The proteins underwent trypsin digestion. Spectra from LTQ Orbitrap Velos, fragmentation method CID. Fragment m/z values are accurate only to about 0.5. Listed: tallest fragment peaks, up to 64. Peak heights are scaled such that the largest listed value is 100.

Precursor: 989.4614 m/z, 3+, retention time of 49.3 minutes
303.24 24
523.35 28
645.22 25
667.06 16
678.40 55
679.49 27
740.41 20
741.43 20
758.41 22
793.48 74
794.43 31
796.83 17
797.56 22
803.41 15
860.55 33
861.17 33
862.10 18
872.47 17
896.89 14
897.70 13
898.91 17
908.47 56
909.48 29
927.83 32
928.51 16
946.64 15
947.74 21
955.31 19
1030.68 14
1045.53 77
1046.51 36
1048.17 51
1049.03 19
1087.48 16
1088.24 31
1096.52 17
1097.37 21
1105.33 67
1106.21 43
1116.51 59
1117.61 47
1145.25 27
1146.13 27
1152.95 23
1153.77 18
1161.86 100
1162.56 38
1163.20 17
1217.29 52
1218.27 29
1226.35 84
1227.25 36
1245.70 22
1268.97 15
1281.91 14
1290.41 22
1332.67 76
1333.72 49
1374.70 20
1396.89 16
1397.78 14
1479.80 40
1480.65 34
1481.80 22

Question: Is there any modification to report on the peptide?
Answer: No.

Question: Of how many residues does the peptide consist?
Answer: Residue count: 26.

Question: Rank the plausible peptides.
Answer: ANSDKELNNSTAEIFSEAHDDFVEKR, 99%

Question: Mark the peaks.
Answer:
* 303.24 = y2
* 678.40 = y5
* 793.48 = y6
* 908.47 = y7
* 1045.53 = y8
* 523.35 = y8^2
* 1116.51 = y9
* 1332.67 = y11
* 667.06 = y11^2
* 1479.80 = y12
* 796.83 = y13^2
* 896.89 = y15^2
* 947.74 = y16^2
* 1048.17 = y18^2
* 1105.33 = y19^2
* 1161.86 = y20^2
* 1226.35 = y21^2
* 1290.41 = y22^2
* 860.55 = y22^3
* 898.91 = y23^3
* 927.83 = y24^3
* 645.22 = b6
* 758.41 = b7
* 872.47 = b8
* 1374.70 = b13
* 1087.48 = b20^2
* 1145.25 = b21^2
* 1396.89 = b25^2
* 741.43 = b7-NH3
* 740.41 = b7-H2O or y12^2
* 1245.70 = y10 or b12
* 679.49 = y5 M+1
* 794.43 = y6 M+1
* 909.48 = y7 M+1
* 1046.51 = y8 M+1
* 1117.61 = y9 M+1
* 1333.72 = y11 M+1
* 1480.65 = y12 M+1

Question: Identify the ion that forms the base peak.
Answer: mz=1161.86; ion=y20^2; description=the last 20 residues (LNNSTAEIFSEAHDDFVEKR), charge 2+

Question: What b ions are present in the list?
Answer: b6, b7, b8, b13, b20, b21 and b25.

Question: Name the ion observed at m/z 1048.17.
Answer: The signal at m/z 1048.17 is annotated y18^2: the last 18 residues (NSTAEIFSEAHDDFVEKR), charge 2+.

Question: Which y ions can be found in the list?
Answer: y2, y5, y6, y7, y8, y9, y11, y12, y13, y15, y16, y18, y19, y20, y21, y22, y23 and y24.